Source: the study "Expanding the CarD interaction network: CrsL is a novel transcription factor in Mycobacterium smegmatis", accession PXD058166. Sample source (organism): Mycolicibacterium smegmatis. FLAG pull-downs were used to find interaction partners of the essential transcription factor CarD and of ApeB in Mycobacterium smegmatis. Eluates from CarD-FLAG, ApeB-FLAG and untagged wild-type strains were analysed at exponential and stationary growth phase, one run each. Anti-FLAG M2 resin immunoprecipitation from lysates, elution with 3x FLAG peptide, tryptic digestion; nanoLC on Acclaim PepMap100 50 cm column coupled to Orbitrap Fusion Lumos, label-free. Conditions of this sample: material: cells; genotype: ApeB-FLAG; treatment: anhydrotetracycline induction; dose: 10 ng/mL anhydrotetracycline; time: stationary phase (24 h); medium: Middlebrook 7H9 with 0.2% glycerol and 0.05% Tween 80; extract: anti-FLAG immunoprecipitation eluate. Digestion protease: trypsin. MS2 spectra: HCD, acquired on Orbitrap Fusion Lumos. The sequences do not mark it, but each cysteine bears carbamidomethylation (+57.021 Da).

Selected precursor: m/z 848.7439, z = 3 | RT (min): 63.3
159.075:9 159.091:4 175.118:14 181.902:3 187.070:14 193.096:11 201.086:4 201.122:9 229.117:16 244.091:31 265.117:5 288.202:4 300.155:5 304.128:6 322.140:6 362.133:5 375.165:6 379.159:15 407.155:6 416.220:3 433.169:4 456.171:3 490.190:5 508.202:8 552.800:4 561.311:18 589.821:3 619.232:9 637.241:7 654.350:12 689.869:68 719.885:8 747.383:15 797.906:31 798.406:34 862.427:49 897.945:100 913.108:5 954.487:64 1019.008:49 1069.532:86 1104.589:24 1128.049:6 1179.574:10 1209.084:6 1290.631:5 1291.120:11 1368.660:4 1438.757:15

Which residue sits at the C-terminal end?
R (arginine).

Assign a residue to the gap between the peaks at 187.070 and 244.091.
The spacing comes out at 57.021. That corresponds to glycine (G), residue mass 57.021.

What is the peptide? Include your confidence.
DAGYTELAETDAWPAAGRFFTVR, 99%

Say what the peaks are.
159.075: a2+ | 159.091: imm. W | 175.118: y1+ | 187.070: b2+ | 201.086: int(AE) | 201.122: int(TV) | 244.091: b3+ | 265.117: int(YT) | 304.128: int(GYT-H2O) | 322.140: int(GYT) | 379.159: a4+ | 407.155: b4+ | 490.190: b5-H2O+ | 508.202: b5+ | 552.800: y10-NH3++ | 561.311: y10++ | 619.232: b6-H2O+ | 637.241: b6+ | 654.350: y11++ | 689.869: y12++ | 747.383: y13++ | 797.906: y14++ | 798.406: y14++ 13C | 862.427: y15++ | 897.945: y16++ | 954.487: y17++ | 1019.008: y18++ | 1069.532: y19++ | 1104.589: y10-NH3+ | 1179.574: y21++

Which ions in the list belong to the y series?
y1, y10, y11, y12, y13, y14, y15, y16, y17, y18, y19 and y21.

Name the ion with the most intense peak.
At m/z 897.945: y16++, corresponding to the last 16 residues (AETDAWPAAGRFFTVR), charge 2+.

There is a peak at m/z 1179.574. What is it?
That's y21++ at m/z 1179.574, in other words the last 21 residues (GYTELAETDAWPAAGRFFTVR), charge 2+.